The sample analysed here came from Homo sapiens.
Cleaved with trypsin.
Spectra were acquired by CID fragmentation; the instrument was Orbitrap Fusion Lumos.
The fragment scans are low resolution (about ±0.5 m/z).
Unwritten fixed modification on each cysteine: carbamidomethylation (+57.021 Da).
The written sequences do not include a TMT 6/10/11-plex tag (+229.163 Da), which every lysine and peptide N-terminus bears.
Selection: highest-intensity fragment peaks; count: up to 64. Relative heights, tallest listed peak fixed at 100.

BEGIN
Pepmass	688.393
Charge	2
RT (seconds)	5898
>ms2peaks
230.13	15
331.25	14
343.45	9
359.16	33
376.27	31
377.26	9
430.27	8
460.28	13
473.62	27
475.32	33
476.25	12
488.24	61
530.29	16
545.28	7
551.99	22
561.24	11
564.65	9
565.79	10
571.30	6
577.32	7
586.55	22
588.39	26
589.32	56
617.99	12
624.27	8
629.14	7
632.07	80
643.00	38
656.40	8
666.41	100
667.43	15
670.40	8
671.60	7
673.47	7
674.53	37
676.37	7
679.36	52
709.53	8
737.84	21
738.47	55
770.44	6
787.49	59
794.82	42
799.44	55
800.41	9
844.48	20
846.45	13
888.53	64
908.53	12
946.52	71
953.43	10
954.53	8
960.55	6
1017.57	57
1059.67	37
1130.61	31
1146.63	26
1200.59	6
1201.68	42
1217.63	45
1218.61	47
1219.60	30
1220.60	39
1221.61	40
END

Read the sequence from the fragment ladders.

The precursor has m/z 688.393 and charge 2+, which gives a neutral mass of 1374.771 Da.

From a start of water plus a proton (19.018), the y ions read from the C-terminal end:
y ion 430.27: +411.25 = an unassigned stretch
y ion 577.32: +147.05 = F
y ion 787.49: +210.17 = a gap that fits L/I + P (order open)
y ion 888.53: +101.04 = T
y ion 1017.57: +129.04 = E
What is left from the last y ion to MH+: 358.21 = E with the terminal +229.16

In the b series, reading runs from the N-terminus and begins at a proton (1.007):
b1 359.16: +358.15 = E with the terminal +229.16
b2 488.24: +129.08 = E
b3 589.32: +101.08 = T
b5 799.44: +210.12 = a gap that fits L/I + P (order open)
b6 946.52: +147.08 = F
b7 1059.67: +113.15 = L/I
b8 1130.61: +70.94 = A
b9 1201.68: +71.07 = A
Remainder from the last b ion to MH+ minus water: 156.09 = R

So far the sequence reads EET[gap 210.12]FLAAR, with masses in place of the unread parts. Read L as L or I.

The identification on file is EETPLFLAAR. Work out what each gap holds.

210.12 Da is PL, whose residues add up to 210.137.
Calculated mass 1374.771 Da; observed 1374.771 Da.

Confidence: 0.99
Interpreted peaks: 331.25 = a1, 359.16 = b1, 430.27 = y4, 460.28 = a2, 488.24 = b2, 561.24 = a3, 571.30 = b3-H2O, 577.32 = y5, 589.32 = b3, 673.47 = y6-NH3, 679.36 = precursor-H2O 2+, 770.44 = y7-NH3, 787.49 = y7, 799.44 = b5, 800.41 = b5 isotope, 888.53 = y8, 946.52 = b6, 1017.57 = y9, 1059.67 = b7, 1130.61 = b8, 1201.68 = b9